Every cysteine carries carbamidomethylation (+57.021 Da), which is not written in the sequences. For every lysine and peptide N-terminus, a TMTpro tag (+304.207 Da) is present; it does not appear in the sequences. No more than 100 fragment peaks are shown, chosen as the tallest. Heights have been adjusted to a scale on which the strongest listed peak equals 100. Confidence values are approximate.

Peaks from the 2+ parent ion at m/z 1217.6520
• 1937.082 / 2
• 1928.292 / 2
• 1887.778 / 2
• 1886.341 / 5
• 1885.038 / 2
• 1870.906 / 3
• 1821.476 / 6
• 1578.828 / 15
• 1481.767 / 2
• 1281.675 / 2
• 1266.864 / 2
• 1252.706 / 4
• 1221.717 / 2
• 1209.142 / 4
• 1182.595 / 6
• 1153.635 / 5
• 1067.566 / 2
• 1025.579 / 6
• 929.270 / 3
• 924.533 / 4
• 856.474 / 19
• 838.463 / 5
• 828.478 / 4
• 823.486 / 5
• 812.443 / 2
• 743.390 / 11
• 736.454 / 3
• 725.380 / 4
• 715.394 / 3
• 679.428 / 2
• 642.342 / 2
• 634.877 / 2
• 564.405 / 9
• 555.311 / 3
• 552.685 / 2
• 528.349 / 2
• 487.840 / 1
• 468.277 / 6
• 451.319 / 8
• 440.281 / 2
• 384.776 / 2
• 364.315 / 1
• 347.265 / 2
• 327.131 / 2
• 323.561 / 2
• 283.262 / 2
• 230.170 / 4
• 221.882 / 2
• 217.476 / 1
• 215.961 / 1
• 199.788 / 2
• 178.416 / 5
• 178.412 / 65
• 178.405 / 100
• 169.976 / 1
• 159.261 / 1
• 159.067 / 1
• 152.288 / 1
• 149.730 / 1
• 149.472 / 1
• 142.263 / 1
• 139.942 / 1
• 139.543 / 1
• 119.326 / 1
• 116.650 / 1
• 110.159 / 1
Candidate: YSSTLPNDVQTTSGDLK
Certainty: almost certain
Formula: C93[13C]14H174N22[15N]4O37
Monoisotopic mass: 2433.2884 Da
Bond coverage: 16 of 16
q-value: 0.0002
Source protein: Mitochondrial nucleoid-associated protein 1 (MTNAP1, Q9BSJ5)
Residues: 189-205
Precursor neutral mass: 2433.289 Da
Ion assignments: 327.131 = internal PND | 440.281 = a1 | 451.319 = y1 | 468.277 = b1 | 555.311 = b2 | 564.405 = y2 | 642.342 = b3 | 679.428 = y3 | 715.394 = a4 | 725.380 = b4-H2O | 736.454 = y4 | 743.390 = b4 | 823.486 = y5 | 828.478 = a5 | 838.463 = b5-H2O | 856.474 = b5 | 924.533 = y6 | 1025.579 = y7 | 1067.566 = b7 | 1153.635 = y8 | 1182.595 = b8 | 1209.142 = precursor-NH3 2+ | 1252.706 = y9 | 1281.675 = b9 | 1481.767 = y11 | 1578.828 = y12 | 1870.906 = b15

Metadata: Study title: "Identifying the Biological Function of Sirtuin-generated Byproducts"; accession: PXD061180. The biological source of the sample is Homo sapiens. Experimental condition: strain: HCT116; material: cell lysate; extract: soluble fraction after 48-58 °C heat gradient; multiplexed treatments: water control, O-acetyl-ADP-ribose, ADP-ribose, nicotinamide, NAD, AMP (1 mM each). Digestion: trypsin. Fragmentation was carried out by HCD, with Orbitrap Fusion Lumos as the instrument.